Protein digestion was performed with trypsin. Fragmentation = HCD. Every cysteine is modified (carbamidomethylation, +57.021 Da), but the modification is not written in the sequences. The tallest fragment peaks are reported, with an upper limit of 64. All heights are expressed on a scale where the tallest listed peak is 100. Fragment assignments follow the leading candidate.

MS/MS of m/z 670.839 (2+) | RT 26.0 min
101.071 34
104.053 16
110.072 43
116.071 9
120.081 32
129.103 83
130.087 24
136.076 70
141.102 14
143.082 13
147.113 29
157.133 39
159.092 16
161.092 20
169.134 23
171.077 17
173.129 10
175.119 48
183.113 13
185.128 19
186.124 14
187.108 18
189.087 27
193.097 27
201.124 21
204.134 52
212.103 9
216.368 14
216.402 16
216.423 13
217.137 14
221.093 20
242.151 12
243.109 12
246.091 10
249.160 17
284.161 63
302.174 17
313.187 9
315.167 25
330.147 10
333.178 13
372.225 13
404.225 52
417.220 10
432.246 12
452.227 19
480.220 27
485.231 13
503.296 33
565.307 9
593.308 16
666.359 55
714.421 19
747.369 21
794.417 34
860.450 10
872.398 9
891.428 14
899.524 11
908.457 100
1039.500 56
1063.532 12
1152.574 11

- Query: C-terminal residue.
  Arginine (R).

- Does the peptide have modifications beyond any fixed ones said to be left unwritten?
  No, nothing to report.

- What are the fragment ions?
  - imm Q, 101.071
- imm M, 104.053
- imm Y, 136.076
- a(2), 161.092
- b(2)-H2O, 171.077
- internal-SL-CO, 173.129
- y(1), 175.119
- internal-SL-H2O, 183.113
- b(2), 189.087
- internal-SL, 201.124
- internal-NQ, 243.109
- internal-MN, 246.091
- b(3)-H2O, 284.161
- b(3), 302.174
- y(3), 404.225
- y(4), 503.296
- y(5), 666.359
- y(6), 794.417
- y(7)-NH3, 891.428
- y(7), 908.457
- y(8), 1039.500
- y(9), 1152.574

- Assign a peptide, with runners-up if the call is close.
  TSLMNQYVTQR
Confidence: very strong

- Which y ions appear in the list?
  y1, y3, y4, y5, y6, y7, y8 and y9.

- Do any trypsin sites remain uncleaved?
  None were missed.

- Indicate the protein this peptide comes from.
  Ras protein Rab 7a (EmuJ_000244200, A0A087W1M1), residues 23 to 33.